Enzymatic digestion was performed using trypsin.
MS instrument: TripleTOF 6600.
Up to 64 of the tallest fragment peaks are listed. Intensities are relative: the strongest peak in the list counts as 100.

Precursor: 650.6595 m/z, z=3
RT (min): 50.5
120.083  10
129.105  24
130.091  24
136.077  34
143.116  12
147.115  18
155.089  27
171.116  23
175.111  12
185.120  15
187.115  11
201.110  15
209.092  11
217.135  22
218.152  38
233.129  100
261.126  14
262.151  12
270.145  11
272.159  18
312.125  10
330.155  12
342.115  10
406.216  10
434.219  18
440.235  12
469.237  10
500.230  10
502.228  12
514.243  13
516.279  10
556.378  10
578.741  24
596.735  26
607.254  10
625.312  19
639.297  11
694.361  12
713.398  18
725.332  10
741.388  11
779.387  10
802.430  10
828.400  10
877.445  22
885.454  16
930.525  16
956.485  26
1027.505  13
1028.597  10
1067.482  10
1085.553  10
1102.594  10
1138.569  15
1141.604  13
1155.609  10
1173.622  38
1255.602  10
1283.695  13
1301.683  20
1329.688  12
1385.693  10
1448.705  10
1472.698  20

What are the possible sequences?
PYSGPFQAGDRVQLTDAK (prob. 99%)

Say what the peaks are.
120.083 [imm. F] | 136.077 [imm. Y] | 147.115 [y1] | 218.152 [y2] | 233.129 [a2] | 261.126 [b2] | 434.219 [y4] | 502.228 [b5] | 930.525 [y8] | 1085.553 [y10-NH3] | 1102.594 [y10] | 1155.609 [y11-H2O] | 1173.622 [y11] | 1283.695 [y12-H2O] | 1301.683 [y12]